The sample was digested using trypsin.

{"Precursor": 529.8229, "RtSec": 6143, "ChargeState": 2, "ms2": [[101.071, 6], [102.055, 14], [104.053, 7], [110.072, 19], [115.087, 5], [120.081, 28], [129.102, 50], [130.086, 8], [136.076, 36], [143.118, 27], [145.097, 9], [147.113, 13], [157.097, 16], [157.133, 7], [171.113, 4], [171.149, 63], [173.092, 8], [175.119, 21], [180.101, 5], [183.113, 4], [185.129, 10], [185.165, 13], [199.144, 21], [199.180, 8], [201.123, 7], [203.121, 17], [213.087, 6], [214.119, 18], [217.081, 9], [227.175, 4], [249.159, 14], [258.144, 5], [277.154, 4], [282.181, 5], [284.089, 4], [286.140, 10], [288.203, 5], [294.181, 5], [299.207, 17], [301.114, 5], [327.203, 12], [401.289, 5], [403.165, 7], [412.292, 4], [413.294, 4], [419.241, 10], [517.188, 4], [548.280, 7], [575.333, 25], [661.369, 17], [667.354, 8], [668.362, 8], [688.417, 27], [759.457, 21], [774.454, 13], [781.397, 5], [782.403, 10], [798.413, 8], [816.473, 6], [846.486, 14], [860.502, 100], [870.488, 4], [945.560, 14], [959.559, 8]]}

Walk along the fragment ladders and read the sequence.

With m/z 529.8229 and charge 2+, the precursor has a neutral mass of 1057.631 Da.

y ladder, read from the C-terminal end, beginning with water plus a proton (19.018):
y1 175.119: +156.101 = R
y2 288.203: +113.084 = L/I
y3 401.289: +113.086 = L/I
y ion 575.333: +174.044 = a stretch that the mass alone does not identify
y ion 688.417: +113.084 = L/I
y ion 759.457: +71.040 = A
y ion 860.502: +101.045 = T
MH+ - last y ion: 198.14 = tentatively V + V

From these steps alone: [198.14 Da]TAL[174.044 Da]LLR. Read L as L or I.

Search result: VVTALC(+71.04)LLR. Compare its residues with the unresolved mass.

The gap of 198.14 is VV, calculated 198.137.
The gap of 174.044 is C(+71.04), calculated 174.046.
Whole peptide: calculated 1057.632 Da, measured 1057.631.

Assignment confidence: 0.90
Labelled peaks: a2+ 171.149; y1+ 175.119; b2+ 199.144; b3-H2O+ 282.181; y2+ 288.203; y3+ 401.289; y4+ 575.333; y5+ 688.417; y6+ 759.457; y7+ 860.502